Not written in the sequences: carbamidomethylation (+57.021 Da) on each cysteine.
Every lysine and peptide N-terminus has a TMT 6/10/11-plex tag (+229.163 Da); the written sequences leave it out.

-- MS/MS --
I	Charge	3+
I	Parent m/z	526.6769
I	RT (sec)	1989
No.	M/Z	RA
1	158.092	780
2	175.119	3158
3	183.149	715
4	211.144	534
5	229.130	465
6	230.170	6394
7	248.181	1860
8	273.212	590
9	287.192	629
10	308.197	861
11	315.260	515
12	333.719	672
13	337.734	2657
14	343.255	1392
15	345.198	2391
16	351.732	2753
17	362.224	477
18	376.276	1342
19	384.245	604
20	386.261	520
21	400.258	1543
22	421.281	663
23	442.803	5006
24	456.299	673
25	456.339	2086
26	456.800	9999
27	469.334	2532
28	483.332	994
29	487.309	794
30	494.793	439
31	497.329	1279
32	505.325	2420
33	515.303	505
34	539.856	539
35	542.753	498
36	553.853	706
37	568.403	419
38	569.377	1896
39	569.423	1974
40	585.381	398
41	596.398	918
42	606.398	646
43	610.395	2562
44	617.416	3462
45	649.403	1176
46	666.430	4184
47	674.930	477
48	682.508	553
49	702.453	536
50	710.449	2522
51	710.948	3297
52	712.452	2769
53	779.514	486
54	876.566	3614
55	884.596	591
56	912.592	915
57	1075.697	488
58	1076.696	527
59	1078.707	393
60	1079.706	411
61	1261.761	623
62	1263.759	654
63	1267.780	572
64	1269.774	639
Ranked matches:
1. DKPLPPLLAR | confident
Mods: only the fixed ones
Formula: C68[13C]8H130N16[15N]2O17
Calculated mass: 1577.0070 Da
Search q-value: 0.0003
Neutral mass: 1577.009 Da
Interpreted peaks: y1-NH3 (158.092), y1 (175.119), int(PL-CO) (183.149), int(PL) (211.144), y2-NH3 (229.130), cleaved tag (230.170), int(PLP) (308.197), y6 2+ (333.719), b1 (345.198), b2 2+ (351.732), b3 2+ (400.258), int(LPPL) (421.281), b4 2+ (456.800), b5 2+ (505.325), b6 2+ (553.853), int(KPL) (568.403), y5 (569.377), b7 2+ (610.395), y9 2+ (617.416), y6-NH3 (649.403), y6 (666.430), b2 (702.453), y7 (779.514), y8 (876.566), a4 (884.596), b4 (912.592)

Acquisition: The sample comes from Rattus norvegicus. Digestion: trypsin. MS2 spectra: HCD, acquired on Orbitrap Fusion.